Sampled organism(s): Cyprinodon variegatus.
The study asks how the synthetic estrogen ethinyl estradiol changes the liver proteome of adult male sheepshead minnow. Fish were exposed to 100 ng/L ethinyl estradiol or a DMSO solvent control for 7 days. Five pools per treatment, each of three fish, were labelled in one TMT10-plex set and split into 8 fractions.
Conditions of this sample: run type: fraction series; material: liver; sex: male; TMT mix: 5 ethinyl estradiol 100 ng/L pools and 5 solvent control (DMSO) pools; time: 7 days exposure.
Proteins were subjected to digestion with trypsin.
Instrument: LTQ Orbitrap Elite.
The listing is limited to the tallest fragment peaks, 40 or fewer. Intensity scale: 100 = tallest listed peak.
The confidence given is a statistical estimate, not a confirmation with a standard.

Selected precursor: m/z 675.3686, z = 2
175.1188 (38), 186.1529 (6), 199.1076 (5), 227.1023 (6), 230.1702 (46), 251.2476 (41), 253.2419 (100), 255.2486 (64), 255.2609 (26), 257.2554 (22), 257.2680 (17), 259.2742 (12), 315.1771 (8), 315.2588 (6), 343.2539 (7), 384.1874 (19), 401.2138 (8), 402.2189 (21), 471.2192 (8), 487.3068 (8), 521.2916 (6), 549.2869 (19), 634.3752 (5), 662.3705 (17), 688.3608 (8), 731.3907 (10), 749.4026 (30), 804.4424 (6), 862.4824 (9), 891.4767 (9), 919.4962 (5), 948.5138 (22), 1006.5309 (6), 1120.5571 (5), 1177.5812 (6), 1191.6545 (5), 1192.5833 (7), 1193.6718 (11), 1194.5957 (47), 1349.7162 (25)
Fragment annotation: 175.1188 y1 +R | 401.2138 y3 +PE | 688.3608 y6 +SIS | 948.5138 y8 +FL | 402.2189 b2 +[TMT6plex]-GD | 549.2869 b3 +F | 662.3705 b4 +L | 749.4026 b5 +S | 862.4824 b6 +I | 384.1874 y3-NH3 | 471.2192 y4-NH3 | 731.3907 b5-H2O | 521.2916 a3 | 634.3752 a4 | 1349.7162 precursor | 230.1702 whole tag
Potential peptides:
#1 [TMT6plex]-GDFLSISPER, high, 99%
PTMs: a TMT 6/10/11-plex tag on the N-terminus
Molecular formula: C57[13C]4H97N14[15N]O19
Theoretical neutral mass: 1348.7190 Da
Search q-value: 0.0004
Protein's organism: Cyprinodon variegatus
Order taken from the database: G1-D2, P8-E9